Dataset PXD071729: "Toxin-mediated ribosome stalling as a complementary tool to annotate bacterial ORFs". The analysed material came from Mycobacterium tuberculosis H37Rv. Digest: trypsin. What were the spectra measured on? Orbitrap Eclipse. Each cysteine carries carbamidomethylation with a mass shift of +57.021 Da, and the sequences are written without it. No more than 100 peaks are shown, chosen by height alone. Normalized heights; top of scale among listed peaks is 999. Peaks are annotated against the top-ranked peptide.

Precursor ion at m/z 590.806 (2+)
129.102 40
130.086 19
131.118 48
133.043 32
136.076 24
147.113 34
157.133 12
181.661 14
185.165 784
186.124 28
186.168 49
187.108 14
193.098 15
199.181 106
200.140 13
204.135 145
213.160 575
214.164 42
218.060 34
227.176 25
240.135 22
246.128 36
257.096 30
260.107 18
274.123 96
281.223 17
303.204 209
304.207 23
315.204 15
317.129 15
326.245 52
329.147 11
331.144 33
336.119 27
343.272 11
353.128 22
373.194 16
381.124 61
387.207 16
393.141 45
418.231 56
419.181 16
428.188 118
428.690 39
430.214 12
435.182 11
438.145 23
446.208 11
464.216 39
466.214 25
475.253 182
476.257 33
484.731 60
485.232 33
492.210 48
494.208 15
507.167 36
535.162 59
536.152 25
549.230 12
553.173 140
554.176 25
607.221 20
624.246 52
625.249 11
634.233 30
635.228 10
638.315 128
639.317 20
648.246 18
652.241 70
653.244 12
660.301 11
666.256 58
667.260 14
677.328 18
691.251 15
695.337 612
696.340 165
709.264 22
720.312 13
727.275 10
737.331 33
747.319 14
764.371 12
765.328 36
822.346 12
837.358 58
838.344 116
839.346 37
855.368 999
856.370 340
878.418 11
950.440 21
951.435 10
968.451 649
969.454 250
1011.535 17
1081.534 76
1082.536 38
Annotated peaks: y1 = 147.113, y2 = 204.135, y3 = 303.204, y4 = 418.231, y5 = 475.253, y6 = 638.315, y7 = 695.337, y8 = 855.368, y8^2+ = 428.188, y9 = 968.451, y9^2+ = 484.731, y10 = 1081.534, b2 = 213.160, b3 = 326.245, b8 = 878.418, y1-H2O = 129.102, y1-NH3 = 130.086, y2-H2O = 186.124, y2-NH3 = 187.108, y7-H2O = 677.328, y8-H2O = 837.358, y8-NH3 = 838.344, y8-H2O^2+ = 419.181, y9-H2O = 950.440, a2 = 185.165, int(LI-CO) = 199.181, int(CG) = 218.060, int(LI) = 227.176, int(IC-CO) = 246.128, int(IC) = 274.123, int(GDVG) = 329.147, int(ICG) = 331.144, int(YGD) = 336.119, int(CGY) = 381.124, int(LIC) = 387.207, int(GYGD) = 393.141, int(CGYG) = 438.145, int(ICGY) = 494.208, imm. C(cam) = 133.043, imm. Y = 136.076, a2 isotope = 186.168, b2 isotope = 214.164, y3 isotope = 304.207, y8^2+ isotope = 428.690, y5 isotope = 476.257, y9^2+ isotope = 485.232, y6 isotope = 639.317, y7 isotope = 696.340, y8-NH3 isotope = 839.346, y8 isotope = 856.370, y9-H2O isotope = 951.435, y9 isotope = 969.454, y10 isotope = 1082.536
Proposed sequence: VLICGYGDVGK (almost certain, 99%)
Modified residues: only the fixed ones
Formula: C52H85N13O16S
Calculated monoisotopic mass: 1179.5958 Da
Share of listed intensity explained: 85%
Cleavages seen: 10 of 10
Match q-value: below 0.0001
From protein: Adenosylhomocysteinase (ahcY, P9WGV3)
Position in protein: 278-288
Observed mass: 1179.597 Da
Stretches of unproven order: none